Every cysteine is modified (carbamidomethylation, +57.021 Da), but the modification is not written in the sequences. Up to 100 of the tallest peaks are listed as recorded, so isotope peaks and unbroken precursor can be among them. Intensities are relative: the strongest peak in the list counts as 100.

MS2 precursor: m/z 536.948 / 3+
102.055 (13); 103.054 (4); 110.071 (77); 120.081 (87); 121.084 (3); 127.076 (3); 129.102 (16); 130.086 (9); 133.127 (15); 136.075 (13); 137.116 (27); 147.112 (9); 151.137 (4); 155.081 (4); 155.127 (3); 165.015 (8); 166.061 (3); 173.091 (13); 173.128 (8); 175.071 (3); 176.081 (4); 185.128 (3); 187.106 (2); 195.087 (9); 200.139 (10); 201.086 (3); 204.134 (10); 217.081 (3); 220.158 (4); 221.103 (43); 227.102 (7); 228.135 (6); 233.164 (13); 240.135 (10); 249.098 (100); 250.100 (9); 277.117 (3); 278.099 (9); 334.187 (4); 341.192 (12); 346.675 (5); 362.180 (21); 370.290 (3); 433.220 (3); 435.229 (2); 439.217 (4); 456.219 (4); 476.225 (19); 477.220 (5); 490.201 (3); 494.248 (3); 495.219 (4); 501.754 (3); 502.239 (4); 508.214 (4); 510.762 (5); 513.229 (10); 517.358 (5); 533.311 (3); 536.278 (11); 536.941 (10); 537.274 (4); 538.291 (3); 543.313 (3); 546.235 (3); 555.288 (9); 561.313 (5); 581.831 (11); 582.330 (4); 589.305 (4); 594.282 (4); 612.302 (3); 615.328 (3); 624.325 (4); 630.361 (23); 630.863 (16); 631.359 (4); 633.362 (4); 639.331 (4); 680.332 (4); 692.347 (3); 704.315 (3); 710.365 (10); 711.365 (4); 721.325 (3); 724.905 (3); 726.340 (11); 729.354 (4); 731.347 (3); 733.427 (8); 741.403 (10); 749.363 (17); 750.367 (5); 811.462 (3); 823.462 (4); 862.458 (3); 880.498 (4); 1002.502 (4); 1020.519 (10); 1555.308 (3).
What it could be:
1) (+42.01)-PHVNVGTIGHVDHGK (very high, 99%)
Calculated monoisotopic mass: 1607.8168 Da
Bond coverage: 9 of 14
Protein match: Elongation factor Tu, mitochondrial (TUFM, P49411)
Residues: 59-73
Protein's organism: Homo sapiens
Precursor neutral mass: 1607.822 Da
Order taken from the database: P1-V5, G6-T7
Identified fragments: immonium H = 110.071; y1-H2O = 129.102; y1-NH3 = 130.086; y1 = 147.112; y2-NH3 = 187.106; y2 = 204.134; y3 = 341.192; y6++ = 346.675; y4 = 456.219; y10-H2O++ = 501.754; y10++ = 510.762; prec+++ = 536.941; prec+++ isotope = 537.274; y5 = 555.288; a5 = 561.313; b5 = 589.305; y6 = 692.347; b7-H2O = 729.354; y7-H2O = 731.347; y7 = 749.363; y7 isotope = 750.367; y8 = 862.458; y10-H2O = 1002.502; y10 = 1020.519

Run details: The analysed material came from Homo sapiens. Digestion enzyme: trypsin. The fragmentation method was HCD.